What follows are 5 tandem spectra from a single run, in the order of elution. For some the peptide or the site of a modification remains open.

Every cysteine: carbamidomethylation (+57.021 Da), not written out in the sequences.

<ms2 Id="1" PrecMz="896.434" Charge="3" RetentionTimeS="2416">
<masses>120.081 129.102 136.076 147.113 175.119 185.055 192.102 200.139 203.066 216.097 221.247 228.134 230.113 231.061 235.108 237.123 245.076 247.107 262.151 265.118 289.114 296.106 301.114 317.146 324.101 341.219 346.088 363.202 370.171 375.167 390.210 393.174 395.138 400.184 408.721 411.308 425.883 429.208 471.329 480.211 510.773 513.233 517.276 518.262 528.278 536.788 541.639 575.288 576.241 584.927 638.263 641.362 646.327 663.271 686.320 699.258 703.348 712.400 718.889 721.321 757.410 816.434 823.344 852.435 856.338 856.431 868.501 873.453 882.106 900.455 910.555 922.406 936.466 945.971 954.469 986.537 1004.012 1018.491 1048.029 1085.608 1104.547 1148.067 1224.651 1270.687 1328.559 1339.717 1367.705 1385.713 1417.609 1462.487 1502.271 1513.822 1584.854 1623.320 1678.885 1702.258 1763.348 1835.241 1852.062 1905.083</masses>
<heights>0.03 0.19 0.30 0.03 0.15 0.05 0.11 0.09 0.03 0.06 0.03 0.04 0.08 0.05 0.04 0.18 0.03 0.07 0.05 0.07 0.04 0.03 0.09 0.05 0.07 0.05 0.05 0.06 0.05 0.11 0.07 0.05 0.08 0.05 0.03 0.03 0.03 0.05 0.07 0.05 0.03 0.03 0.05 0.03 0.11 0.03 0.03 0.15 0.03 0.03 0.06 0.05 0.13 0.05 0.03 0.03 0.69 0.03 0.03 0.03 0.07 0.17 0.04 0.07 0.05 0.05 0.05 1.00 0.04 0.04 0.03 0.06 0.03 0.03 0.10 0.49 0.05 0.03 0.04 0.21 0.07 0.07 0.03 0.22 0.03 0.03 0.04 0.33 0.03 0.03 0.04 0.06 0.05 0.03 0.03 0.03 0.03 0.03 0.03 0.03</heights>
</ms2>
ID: YTQSNSVCYAKN(deam)GQVIGIGAGQQSR (secure, 99%)
Calculated monoisotopic mass: 2686.2769 Da
Matched intensity: 74%
Protein: Bifunctional purine biosynthesis protein ATIC (ATIC, P31939)
Neutral mass: 2686.280 Da
Fragment annotation: imm Y = 136.076; y1 = 175.119; int AK = 200.139; int QS = 216.097; int QV = 228.134; int TQ = 230.113; int YA = 235.108; a2 = 237.123; b2-H2O = 247.107; y2 = 262.151; b2 = 265.118; int SNS = 289.114; int CY-CO = 296.106; int N(deam)GQ = 301.114; int TQS = 317.146; int CY = 324.101; int QVI = 341.219; int YAK = 363.202; b3-H2O = 375.167; y3 = 390.210; b3 = 393.174; int CYA = 395.138; int N(deam)GQV = 400.184; y8^2+ = 408.721; int KN(deam)GQ = 429.208; b4 = 480.211; y4 = 518.262; y5 = 575.288; b5-H2O = 576.241; y6 = 646.327; b6-H2O = 663.271; y7-NH3 = 686.320; y7 = 703.348; y15^2+ = 757.410; y8 = 816.434; y9-NH3 = 856.431; y9 = 873.453; y18-NH3^2+ = 945.971; y18^2+ = 954.469; y10 = 986.537; y19^2+ = 1004.012; y11 = 1085.608; y21^2+ = 1104.547; y22^2+ = 1148.067; y13 = 1270.687; y14-H2O = 1367.705; y14 = 1385.713; b12 = 1417.609; y15 = 1513.822; y16 = 1584.854

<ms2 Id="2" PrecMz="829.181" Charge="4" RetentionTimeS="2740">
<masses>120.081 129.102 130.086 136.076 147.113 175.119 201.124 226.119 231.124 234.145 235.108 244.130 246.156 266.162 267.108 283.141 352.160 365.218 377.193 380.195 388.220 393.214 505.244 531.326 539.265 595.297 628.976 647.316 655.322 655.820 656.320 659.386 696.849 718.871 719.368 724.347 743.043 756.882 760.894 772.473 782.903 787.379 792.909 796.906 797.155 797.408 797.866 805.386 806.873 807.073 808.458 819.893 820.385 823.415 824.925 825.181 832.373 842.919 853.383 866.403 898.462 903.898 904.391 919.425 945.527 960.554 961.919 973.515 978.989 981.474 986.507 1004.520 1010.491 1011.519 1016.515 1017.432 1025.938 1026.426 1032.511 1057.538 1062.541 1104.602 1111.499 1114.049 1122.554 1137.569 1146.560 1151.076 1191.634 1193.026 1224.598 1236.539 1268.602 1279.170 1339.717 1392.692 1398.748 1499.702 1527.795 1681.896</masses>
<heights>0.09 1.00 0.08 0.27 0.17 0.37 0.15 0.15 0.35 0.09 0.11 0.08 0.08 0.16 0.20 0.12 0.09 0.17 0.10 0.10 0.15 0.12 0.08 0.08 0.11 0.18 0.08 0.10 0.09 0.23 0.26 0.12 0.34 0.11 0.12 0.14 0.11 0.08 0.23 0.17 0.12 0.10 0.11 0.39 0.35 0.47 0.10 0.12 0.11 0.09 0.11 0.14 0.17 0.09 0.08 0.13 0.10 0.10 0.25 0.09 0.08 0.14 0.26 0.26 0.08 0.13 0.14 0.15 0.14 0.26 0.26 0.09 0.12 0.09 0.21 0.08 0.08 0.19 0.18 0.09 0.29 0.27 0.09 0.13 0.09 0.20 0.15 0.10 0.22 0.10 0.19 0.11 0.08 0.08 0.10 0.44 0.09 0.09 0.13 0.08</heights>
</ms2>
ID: KHELLNSTREDLQLDKPASGVKEEWYAR isolated at M+1 (probable, 90%)
Calculated monoisotopic mass: 3311.6899 Da
Matched intensity: 37%
Protein: General transcription factor II-I (GTF2I, P78347)
Neutral mass: 3312.695 Da (M+1 peak)
Fragment annotation: imm Y = 136.076; y1 = 175.119; int SGV-H2O = 226.119; int SGV = 244.130; y2 = 246.156; b2 = 266.162; b3-H2O = 377.193; int HEL = 380.195; y4 = 595.297; y12^2+ = 696.849; b12^2+ = 718.871; b12^2+ iso1 = 719.368; y5 = 724.347; y13^2+ = 760.894; b13^2+ = 782.903; y27^4+ = 796.906; y27^4+ iso1 = 797.155; y20^3+ = 797.408; y6 = 853.383; y25^3+ = 973.515; y7 = 981.474; y17-H2O^2+ = 986.507; y26^3+ = 1016.515; y8-H2O = 1062.541; y9 = 1137.569; y10 = 1224.598; y12 = 1392.692

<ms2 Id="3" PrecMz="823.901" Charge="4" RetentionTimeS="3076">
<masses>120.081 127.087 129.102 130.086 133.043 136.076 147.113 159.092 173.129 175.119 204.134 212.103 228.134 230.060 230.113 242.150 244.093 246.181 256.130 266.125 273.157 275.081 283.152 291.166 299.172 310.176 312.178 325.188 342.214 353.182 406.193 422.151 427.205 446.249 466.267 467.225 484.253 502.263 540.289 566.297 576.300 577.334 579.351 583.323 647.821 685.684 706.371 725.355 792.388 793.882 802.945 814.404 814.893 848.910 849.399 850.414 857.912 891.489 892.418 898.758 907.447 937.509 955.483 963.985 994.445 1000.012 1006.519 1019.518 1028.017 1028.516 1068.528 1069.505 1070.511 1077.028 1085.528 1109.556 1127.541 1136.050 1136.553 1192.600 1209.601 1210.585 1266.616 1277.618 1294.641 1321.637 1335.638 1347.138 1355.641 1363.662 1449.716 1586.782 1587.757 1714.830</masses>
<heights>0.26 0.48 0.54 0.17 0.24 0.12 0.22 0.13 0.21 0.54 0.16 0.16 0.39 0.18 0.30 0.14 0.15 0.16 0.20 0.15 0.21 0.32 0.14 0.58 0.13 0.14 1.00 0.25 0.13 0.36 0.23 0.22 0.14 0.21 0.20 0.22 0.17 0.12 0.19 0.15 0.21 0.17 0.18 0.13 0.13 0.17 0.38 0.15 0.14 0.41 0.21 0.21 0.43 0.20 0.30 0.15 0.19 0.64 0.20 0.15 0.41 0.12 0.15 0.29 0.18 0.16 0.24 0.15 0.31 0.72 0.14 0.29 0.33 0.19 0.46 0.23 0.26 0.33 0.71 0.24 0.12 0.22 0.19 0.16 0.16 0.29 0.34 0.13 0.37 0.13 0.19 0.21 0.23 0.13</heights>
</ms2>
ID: (carb)-KTQTVCNFTDGALVQHQEWDGKESTITR (secure, 98%)
Calculated monoisotopic mass: 3291.5579 Da
Matched intensity: 46%
Protein: Fatty acid-binding protein 5 (FABP5, Q01469)
Neutral mass: 3291.575 Da
Fragment annotation: imm F = 120.081; imm C(cam) = 133.043; imm W = 159.092; y1 = 175.119; int GAL = 242.150; int DGA = 244.093; b2-NH3 = 256.130; b2 = 273.157; int CNF = 422.151; y8^2+ = 446.249; b4-H2O = 484.253; b4 = 502.263; y5 = 577.334; b5-H2O = 583.323; y18^3+ = 685.684; y6 = 706.371; y12^2+ = 725.355; y13^2+ = 793.882; y14-H2O^2+ = 848.910; y14-NH3^2+ = 849.399; y14^2+ = 857.912; y8 = 891.489; y15^2+ = 907.447; y16-NH3^2+ = 955.483; y16^2+ = 963.985; y9 = 1006.519; y18-NH3^2+ = 1019.518; y18^2+ = 1028.017; y18^2+ iso1 = 1028.516; y19-NH3^2+ = 1077.028; y19^2+ = 1085.528; y20-NH3^2+ = 1127.541; y20^2+ = 1136.050; y20^2+ iso1 = 1136.553; y10 = 1192.600; y21^2+ = 1209.601; y22^2+ = 1266.616; y11 = 1321.637; y12 = 1449.716; y13 = 1586.782; y14 = 1714.830

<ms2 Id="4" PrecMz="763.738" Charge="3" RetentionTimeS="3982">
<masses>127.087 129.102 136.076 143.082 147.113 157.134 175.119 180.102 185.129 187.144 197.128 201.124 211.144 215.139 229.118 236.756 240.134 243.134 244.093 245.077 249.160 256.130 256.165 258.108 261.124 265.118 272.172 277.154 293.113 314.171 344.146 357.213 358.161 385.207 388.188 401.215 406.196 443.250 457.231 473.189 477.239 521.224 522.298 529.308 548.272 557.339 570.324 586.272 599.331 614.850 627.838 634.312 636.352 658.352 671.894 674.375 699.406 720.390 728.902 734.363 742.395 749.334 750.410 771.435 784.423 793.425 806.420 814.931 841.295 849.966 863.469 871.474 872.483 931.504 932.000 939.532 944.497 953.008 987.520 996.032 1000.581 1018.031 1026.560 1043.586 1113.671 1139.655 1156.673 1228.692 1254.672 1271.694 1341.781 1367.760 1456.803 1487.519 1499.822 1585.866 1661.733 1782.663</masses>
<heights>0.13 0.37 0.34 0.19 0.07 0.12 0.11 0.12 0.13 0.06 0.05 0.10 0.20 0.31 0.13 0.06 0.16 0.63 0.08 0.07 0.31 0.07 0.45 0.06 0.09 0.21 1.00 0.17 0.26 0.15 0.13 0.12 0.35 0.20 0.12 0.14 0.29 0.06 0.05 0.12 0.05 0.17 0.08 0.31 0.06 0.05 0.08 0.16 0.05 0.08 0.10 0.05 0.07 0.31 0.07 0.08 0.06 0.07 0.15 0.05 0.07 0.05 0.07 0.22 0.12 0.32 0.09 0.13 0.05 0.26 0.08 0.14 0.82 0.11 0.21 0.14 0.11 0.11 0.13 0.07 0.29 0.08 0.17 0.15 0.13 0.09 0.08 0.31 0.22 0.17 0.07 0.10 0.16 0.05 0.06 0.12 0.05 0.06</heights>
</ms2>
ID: AALEYLEDIDLK(carb)TLEKEPR (probable, 95%)
Calculated monoisotopic mass: 2288.1900 Da
Matched intensity: 49%
Protein: Peroxiredoxin-like 2A (PRXL2A, Q9BRX8)
Neutral mass: 2288.192 Da
Fragment annotation: imm Y = 136.076; b2 = 143.082; y1 = 175.119; b3 = 256.165; y2 = 272.172; int ALE = 314.171; int DID = 344.146; a4 = 357.213; int LED = 358.161; b4 = 385.207; int LEY-H2O = 388.188; y3 = 401.215; int LEY = 406.196; int DIDL = 457.231; int EDID = 473.189; int YLED = 521.224; y8^2+ = 522.298; y4 = 529.308; b5 = 548.272; y9-NH3^2+ = 570.324; y10-NH3^2+ = 627.838; y10^2+ = 636.352; y5 = 658.352; y12^2+ = 750.410; y6 = 771.435; y13-NH3^2+ = 806.420; y13^2+ = 814.931; y14^2+ = 871.474; y7 = 872.483; y15-NH3^2+ = 944.497; y15^2+ = 953.008; y8-NH3 = 1026.560; y8 = 1043.586; y9-NH3 = 1139.655; y9 = 1156.673; y10-NH3 = 1254.672; y10 = 1271.694; y11-NH3 = 1367.760; y12 = 1499.822

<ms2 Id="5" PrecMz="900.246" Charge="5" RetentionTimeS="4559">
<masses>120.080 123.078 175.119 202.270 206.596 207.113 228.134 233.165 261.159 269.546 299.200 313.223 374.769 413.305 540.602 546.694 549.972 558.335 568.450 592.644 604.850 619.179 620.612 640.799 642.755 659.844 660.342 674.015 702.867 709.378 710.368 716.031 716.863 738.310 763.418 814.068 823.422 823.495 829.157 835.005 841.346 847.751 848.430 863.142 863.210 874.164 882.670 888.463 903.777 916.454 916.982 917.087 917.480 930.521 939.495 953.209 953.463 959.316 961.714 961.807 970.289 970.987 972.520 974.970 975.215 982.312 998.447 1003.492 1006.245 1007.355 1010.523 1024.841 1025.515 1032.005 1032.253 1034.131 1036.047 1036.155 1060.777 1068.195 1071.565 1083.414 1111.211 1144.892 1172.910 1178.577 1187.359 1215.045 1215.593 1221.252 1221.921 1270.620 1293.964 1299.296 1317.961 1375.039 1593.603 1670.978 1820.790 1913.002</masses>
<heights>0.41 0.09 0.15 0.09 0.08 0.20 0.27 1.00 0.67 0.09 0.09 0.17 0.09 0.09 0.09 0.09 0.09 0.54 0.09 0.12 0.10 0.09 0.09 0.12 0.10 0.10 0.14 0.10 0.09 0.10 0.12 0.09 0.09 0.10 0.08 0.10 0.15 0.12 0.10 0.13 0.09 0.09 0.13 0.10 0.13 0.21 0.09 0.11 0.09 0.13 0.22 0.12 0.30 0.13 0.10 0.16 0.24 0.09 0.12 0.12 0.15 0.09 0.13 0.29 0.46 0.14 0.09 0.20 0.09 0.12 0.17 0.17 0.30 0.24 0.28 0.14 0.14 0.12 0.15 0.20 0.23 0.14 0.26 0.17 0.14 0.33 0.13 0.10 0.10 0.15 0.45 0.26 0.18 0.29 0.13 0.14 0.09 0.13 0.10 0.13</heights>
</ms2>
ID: LFIGGLSFETTEESLRNYYEQWGKLTDCVVMRDPASKR isolated at M+1 (uncertain, 55%)
Neutral mass: 4496.194 Da (M+1 peak)
Fragment annotation: imm F = 120.080; y1 = 175.119; int IGG = 228.134; a2 = 233.165; b2 = 261.159; y5 = 558.335; y15^3+ = 592.644; y11^2+ = 659.844; y11^2+ iso1 = 660.342; y15^2+ = 888.463; y16^2+ = 916.982; y16^2+ iso1 = 917.480; y25^3+ = 1024.841; y30^3+ = 1221.252; y32^3+ = 1299.296

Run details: The material is from Homo sapiens. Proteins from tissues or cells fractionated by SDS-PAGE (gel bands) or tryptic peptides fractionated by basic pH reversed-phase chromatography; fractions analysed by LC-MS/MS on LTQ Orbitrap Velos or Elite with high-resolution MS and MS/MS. Conditions of this sample: clinical group: histologically normal; time: fetal; material: ovary; extract: basic reversed-phase peptide fractionation; method: basic reversed-phase fractionation, LTQ Orbitrap Elite; fraction: 07. Digested with trypsin. Tandem mass spectra were obtained by HCD.